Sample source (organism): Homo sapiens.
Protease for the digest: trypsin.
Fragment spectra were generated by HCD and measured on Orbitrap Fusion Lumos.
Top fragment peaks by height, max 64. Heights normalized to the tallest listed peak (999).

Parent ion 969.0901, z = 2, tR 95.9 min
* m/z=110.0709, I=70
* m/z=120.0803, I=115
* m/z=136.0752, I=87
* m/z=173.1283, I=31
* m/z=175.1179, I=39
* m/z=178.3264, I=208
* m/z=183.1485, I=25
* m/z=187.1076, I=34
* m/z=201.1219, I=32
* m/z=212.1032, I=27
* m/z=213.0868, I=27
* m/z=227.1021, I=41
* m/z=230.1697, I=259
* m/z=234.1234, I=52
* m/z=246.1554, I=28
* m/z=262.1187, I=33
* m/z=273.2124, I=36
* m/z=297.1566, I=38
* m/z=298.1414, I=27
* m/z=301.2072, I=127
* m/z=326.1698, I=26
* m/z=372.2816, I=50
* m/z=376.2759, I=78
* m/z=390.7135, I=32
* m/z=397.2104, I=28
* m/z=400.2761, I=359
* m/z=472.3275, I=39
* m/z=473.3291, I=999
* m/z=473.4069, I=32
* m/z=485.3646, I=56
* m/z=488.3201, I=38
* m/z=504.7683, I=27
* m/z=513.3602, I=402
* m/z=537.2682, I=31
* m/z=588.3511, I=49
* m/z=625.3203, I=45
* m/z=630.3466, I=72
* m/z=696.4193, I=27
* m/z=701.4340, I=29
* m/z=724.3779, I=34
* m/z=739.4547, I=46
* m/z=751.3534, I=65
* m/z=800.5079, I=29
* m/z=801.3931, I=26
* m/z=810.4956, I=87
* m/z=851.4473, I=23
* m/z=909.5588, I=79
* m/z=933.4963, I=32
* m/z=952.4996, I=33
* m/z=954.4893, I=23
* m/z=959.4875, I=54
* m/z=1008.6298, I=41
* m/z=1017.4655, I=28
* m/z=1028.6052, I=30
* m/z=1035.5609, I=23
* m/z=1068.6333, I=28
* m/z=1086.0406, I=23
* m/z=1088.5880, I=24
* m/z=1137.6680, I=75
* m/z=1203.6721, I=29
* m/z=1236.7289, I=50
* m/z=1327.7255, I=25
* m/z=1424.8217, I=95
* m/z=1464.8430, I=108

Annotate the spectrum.
213.0868 (int(DP)) | 227.1021 (int(PE)) | 230.1697 (cleaved tag) | 273.2124 (a1) | 298.1414 (int(PEA)) | 301.2072 (b1) | 326.1698 (int(LDP)) | 372.2816 (a2) | 376.2759 (y1) | 397.2104 (int(PEAV)) | 400.2761 (b2) | 473.3291 (y2) | 485.3646 (a3) | 513.3602 (b3) | 588.3511 (y3) | 625.3203 (int(PEAVVE)) | 701.4340 (y4) | 739.4547 (b5) | 800.5079 (y5) | 810.4956 (b6) | 909.5588 (b7) | 1008.6298 (b8) | 1137.6680 (b9) | 1236.7289 (b10) | 1424.8217 (y11) | 1464.8430 (b12)

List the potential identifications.
(+229.16)-AVIPEAVVEVLDPK(+229.16), probability 0.99

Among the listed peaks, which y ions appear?
y1, y2, y3, y4, y5 and y11.

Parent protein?
Protein arginine N-methyltransferase 3 (PRMT3, O60678), residues 397 to 410.